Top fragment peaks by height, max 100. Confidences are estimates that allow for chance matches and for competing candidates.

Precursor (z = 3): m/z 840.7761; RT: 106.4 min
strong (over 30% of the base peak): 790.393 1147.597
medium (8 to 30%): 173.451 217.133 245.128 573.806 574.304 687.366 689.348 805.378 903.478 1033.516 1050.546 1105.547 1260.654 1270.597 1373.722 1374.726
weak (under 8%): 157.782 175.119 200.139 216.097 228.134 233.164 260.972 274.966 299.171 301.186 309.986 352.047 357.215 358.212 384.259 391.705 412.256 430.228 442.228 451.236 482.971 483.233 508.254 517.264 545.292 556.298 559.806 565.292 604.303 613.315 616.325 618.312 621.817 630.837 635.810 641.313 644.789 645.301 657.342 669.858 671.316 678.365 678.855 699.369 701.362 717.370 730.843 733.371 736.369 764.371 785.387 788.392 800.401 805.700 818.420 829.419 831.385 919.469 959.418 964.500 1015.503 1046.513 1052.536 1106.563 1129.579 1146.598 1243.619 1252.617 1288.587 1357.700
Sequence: KEVSTATTTNINLPFITATSEGPK (99%)
Mods: none
Calculated monoisotopic mass: 2519.3119 Da
Error: -2.2 ppm
Order taken from the database: K1-V3, S4-T5, G22-K24
Fragment annotation: {"int(NI-CO)": 200.14, "int(TN)": 216.10, "int(PF-CO)": 217.13, "int(NI)": 228.13, "int(PF)": 245.13, "y3": 301.19, "b3": 357.22, "int(LPF)": 358.21, "y4": 430.23, "b9-H2O²⁺": 451.24, "b10-H2O²⁺": 508.25, "y5": 517.26, "b5": 545.29, "b11-NH3²⁺": 565.29, "b11²⁺": 573.81, "y11²⁺": 574.30, "b6": 616.33, "y6": 618.31, "b12-H2O²⁺": 621.82, "b13-H2O²⁺": 678.37, "b13-NH3²⁺": 678.86, "b13²⁺": 687.37, "y7": 689.35, "b7-H2O": 699.37, "b7": 717.37, "y8": 790.39, "b8-H2O": 800.40, "b8": 818.42, "y9": 903.48, "b9": 919.47, "b10-H2O": 1015.50, "b10": 1033.52, "y10": 1050.55, "b11-NH3": 1129.58, "b11": 1146.60, "y11": 1147.60, "b12-NH3": 1243.62, "b12": 1260.65, "y13-NH3": 1357.70, "b13": 1373.72, "y13": 1374.73}

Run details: Sample details: material: cell lysate; treatment: vehicle (DMSO); time: 4 h. The peptides result from digestion with trypsin. These spectra were measured on Orbitrap Fusion.